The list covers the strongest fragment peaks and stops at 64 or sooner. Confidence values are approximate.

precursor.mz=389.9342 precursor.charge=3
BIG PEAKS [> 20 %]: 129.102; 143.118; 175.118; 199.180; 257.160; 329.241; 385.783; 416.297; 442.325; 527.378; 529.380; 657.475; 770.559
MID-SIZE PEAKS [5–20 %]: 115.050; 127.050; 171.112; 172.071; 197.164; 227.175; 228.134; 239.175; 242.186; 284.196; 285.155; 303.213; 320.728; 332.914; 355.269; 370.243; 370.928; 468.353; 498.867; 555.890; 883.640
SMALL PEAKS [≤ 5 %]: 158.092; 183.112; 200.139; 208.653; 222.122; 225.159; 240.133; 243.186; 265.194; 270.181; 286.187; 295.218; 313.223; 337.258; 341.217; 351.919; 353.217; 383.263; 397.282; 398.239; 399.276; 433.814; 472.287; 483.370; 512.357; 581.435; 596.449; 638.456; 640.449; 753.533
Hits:
  GGGLIIKILKR (near certain)
PTMs: none | Formula: C54H102N16O12 | Calculated monoisotopic mass: 1166.7863 Da | Error: -4.7 ppm | Bond coverage: 10 of 10 | From protein: BBSome complex member BBS1 (BBS1, Q8NFJ9) | Residues: 394-404 | Species: Homo sapiens | Observed mass: 1166.781 Da
Assignments: y1 = 175.118, y2 = 303.213, y3 = 416.297, y3²⁺ = 208.653, y4 = 529.380, y4²⁺ = 265.194, y5 = 657.475, y5²⁺ = 329.241, y6 = 770.559, y6²⁺ = 385.783, y7 = 883.640, y7²⁺ = 442.325, y8²⁺ = 498.867, y8³⁺ = 332.914, y9²⁺ = 527.378, y9³⁺ = 351.919, y10²⁺ = 555.890, y10³⁺ = 370.928, b2 = 115.050, b3 = 172.071, b4 = 285.155, b5 = 398.239, y1-NH3 = 158.092, y2-NH3 = 286.187, y3-NH3²⁺ = 200.139, y4-NH3 = 512.357, y5-NH3 = 640.449, y5-NH3²⁺ = 320.728, y6-NH3 = 753.533, y7-NH3²⁺ = 433.814, a4 = 257.160, a5 = 370.243, int. GL-CO = 143.118, int. GL = 171.112, int. LI-CO = 199.180, int. LI = 227.175, int. GGL = 228.134, int. IK = 242.186, int. GLI = 284.196, int. GGLI = 341.217, int. IIK = 355.269, int. GLII = 397.282, int. LIIK = 468.353

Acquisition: The analysed material came from Homo sapiens. Digested with trypsin. Precursors were fragmented using HCD.